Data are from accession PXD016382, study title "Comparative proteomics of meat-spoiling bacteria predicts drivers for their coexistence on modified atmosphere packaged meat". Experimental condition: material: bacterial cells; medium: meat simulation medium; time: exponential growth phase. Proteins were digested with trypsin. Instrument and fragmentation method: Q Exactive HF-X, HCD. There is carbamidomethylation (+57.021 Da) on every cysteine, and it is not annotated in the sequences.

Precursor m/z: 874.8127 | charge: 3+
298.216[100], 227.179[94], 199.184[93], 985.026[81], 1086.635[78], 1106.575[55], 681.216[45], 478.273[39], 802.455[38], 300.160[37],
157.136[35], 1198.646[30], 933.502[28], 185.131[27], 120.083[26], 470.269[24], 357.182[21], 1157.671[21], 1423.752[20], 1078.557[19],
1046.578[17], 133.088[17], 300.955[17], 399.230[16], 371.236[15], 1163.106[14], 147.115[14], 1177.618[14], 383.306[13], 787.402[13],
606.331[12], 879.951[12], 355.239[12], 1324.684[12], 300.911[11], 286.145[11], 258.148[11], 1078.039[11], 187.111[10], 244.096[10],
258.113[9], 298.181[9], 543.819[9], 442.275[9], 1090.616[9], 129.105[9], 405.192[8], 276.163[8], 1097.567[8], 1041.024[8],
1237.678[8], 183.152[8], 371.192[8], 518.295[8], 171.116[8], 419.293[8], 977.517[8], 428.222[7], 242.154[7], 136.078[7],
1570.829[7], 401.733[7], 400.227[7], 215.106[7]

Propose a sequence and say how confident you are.
LIAIGGEPLSTFGEFLETTKLEEK
Estimated confidence: almost certain, 99%

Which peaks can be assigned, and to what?
F immonium (120.08) | y(1)-H2O (129.11) | y(1) (147.12) | int(IA-CO) (157.14) | int(IG) (171.12) | int(IA) (185.13) | a(2) (199.18) | b(2) (227.18) | int(AIG) (242.15) | int(GGE) (244.10) | y(2)-H2O (258.15) | y(2) (276.16) | int(PLS) (298.18) | b(3) (298.22) | int(IAIG) (355.24) | int(IGGE) (357.18) | int(KLE) (371.24) | int(PLST) (399.23) | y(3) (405.19) | y(4) (518.30) | y(15)^2 (879.95) | y(8) (977.52) | y(17)^2 (985.03) | y(18)-NH3^2 (1041.02) | y(19)^2 (1078.04) | y(9) (1090.62) | y(20)-H2O^2 (1097.57) | y(20)^2 (1106.58) | y(21)^2 (1163.11) | y(22)^2 (1198.65) | y(10) (1237.68) | y(12) (1423.75) | y(13) (1570.83)

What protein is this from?
DNA starvation/stationary phase protection protein (MX635_07195, A0AAW8R929, Carnobacterium divergens), residues 63 to 86; number of other genes with the same peptide: 1.

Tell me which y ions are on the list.
y1, y2, y3, y4, y8, y9, y10, y12, y13, y15, y17, y19, y20, y21 and y22.

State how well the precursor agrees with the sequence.
The theoretical m/z is 874.8019, which gives an error of +12.3 ppm.